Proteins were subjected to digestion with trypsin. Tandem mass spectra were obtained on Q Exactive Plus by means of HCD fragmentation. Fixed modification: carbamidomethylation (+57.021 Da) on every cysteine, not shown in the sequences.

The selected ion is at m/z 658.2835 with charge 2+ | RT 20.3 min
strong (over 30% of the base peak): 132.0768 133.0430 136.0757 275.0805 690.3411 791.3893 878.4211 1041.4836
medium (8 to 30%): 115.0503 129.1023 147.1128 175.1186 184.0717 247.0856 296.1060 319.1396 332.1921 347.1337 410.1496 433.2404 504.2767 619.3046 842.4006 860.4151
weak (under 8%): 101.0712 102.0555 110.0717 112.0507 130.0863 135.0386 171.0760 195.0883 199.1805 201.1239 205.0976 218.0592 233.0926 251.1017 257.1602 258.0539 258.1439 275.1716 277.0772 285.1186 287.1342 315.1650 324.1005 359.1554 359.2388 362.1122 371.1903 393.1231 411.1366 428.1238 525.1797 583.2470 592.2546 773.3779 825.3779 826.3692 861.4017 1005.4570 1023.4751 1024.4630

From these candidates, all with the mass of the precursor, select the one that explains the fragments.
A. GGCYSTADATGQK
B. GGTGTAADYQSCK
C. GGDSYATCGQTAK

Answer: A
Matching b and y ions: 13 for A, 2 for B and 3 for C.

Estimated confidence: 99%
Peak identities: 275.0805 (b3), 878.4211 (y9), 133.0430 (immonium C(cam)), 136.0757 (immonium Y), 791.3893 (y8), 1041.4836 (y10), 690.3411 (y7), 247.0856 (a3), 332.1921 (y3), 296.1060 (int. CY-CO), 504.2767 (y5), 619.3046 (y6), 433.2404 (y4), 129.1023 (y1-H2O), 147.1128 (y1), 115.0503 (b2), 860.4151 (y9-H2O), 324.1005 (int. CY), 130.0863 (y1-NH3), 218.0592 (int. GC), 258.1439 (y2-NH3), 1023.4751 (y10-H2O), 233.0926 (int. YS-H2O), 275.1716 (y2), 101.0712 (immonium Q), 861.4017 (y9-NH3), 411.1366 (int. CYS), 257.1602 (y2-H2O), 393.1231 (int. CYS-H2O), 287.1342 (int. TGQ), 1024.4630 (y10-NH3), 251.1017 (int. YS), 773.3779 (y8-H2O), 359.1554 (int. TADA), 592.2546 (y11-H2O 2+), 525.1797 (b5), 315.1650 (y3-NH3)